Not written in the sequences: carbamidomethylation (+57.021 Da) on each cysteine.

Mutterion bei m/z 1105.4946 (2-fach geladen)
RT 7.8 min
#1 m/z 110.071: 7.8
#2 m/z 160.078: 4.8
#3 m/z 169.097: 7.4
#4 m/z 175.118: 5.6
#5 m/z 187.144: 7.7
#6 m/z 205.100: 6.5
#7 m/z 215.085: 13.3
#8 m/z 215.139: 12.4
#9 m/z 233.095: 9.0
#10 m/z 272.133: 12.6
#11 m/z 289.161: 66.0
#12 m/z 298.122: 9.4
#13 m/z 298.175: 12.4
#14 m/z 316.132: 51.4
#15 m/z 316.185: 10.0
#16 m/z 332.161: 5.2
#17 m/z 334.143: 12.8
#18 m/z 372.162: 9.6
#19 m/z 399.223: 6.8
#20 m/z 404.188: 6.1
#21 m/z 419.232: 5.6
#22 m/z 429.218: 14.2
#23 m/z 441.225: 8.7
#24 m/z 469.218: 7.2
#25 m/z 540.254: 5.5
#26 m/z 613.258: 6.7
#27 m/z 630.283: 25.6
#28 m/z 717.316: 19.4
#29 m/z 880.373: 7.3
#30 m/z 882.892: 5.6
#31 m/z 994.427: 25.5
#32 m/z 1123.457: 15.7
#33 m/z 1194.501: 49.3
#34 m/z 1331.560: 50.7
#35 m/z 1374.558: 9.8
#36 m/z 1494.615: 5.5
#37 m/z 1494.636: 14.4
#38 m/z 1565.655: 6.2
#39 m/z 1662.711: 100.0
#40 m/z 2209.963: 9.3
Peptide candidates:
1. MTTLTPAYHAENYSPEDNR [0.99]
Molecular formula: C94H140N26O34S | Calculated mass: 2208.9746 Da | Precursor error: +0.0 ppm | Intensity explained: 87% | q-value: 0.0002 | Neutral mass: 2208.975 Da | Order not fixed by the main ion series: M1-T2, L4-T5, P15-E16
Identified fragments:
* 110.071 = imm(H)
* 169.097 = internal PA
* 175.118 = y1+
* 187.144 = internal TL-CO
* 205.100 = a2+
* 215.085 = b2-H2O+
* 215.139 = internal TL
* 233.095 = b2+
* 272.133 = y2-NH3+
* 289.161 = y2+
* 298.175 = internal TTL-H2O
* 316.132 = b3-H2O+
* 316.185 = internal TTL
* 332.161 = internal PAY
* 334.143 = b3+
* 404.188 = y3+
* 429.218 = b4-H2O+
* 469.218 = internal PAYH
* 540.254 = internal PAYHA
* 613.258 = y5-NH3+
* 630.283 = y5+
* 717.316 = y6+
* 880.373 = y7+
* 994.427 = y8+
* 1123.457 = y9+
* 1194.501 = y10+
* 1331.560 = y11+
* 1494.615 = y12+
* 1565.655 = y13+
* 1662.711 = y14+

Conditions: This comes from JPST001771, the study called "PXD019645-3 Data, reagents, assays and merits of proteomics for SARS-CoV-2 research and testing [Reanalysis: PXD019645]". Sample details: material: cells. Enzymatic digestion was performed using trypsin. What were the spectra measured on? Orbitrap Fusion Lumos.